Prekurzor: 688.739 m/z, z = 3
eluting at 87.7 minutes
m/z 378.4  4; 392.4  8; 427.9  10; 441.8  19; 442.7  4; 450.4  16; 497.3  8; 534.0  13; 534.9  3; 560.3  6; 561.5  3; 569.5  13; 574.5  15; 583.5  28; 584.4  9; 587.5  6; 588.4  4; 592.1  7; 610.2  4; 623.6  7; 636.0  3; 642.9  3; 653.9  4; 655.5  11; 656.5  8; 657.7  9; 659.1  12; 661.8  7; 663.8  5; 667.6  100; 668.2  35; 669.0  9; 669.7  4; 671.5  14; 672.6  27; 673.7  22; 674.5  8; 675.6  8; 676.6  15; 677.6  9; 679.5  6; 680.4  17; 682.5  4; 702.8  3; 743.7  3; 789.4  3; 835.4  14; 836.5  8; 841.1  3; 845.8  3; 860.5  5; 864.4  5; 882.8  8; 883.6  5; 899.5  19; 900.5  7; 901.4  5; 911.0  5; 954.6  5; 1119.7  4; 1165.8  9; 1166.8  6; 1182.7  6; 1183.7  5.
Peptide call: (+229.16)-K(+229.16)PVVPSVPM(+15.99)ASPAPGR
Reliability: 0.99
Other possibilities: -
Mods: a TMT 6/10/11-plex tag on the N-terminus, a TMT 6/10/11-plex tag on K1 and oxidation on M9 | Monoisotopic mass: 2063.1967 Da | Bonds covered: 8 of 15 | Observed mass: 2063.195 Da | Residues the ladder does not order: P2-V3, P5-S6, P8-M9, P12-R16
Fragment ions:
392.4  b3(2+)
450.4  y9(2+)
497.3  y5
534.0  b6(2+)
583.5  b7(2+) or y12-17(2+)
584.4  y6
587.5  b1
592.1  y12(2+)
655.5  y7
667.6  b2-17
899.5  y9
900.5  y9 iso1
1165.8  b7
1166.8  b7 iso1
1182.7  y12
1183.7  y12 iso1

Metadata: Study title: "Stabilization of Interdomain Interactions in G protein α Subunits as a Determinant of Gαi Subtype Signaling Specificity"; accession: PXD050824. In terms of species, the sample is from Homo sapiens. On-bead tryptic digestion of proximity-labeled proteins, TMT 11-plex labeling, high-pH reversed-phase fractionation into eight fractions; nanoLC C18 50 cm, Orbitrap Fusion with multinotch SPS-MS3 quantitation. Digestion of the proteins employed trypsin. Spectra were recorded on Orbitrap Fusion using CID fragmentation. Expect fragment mass errors of up to 0.5 m/z.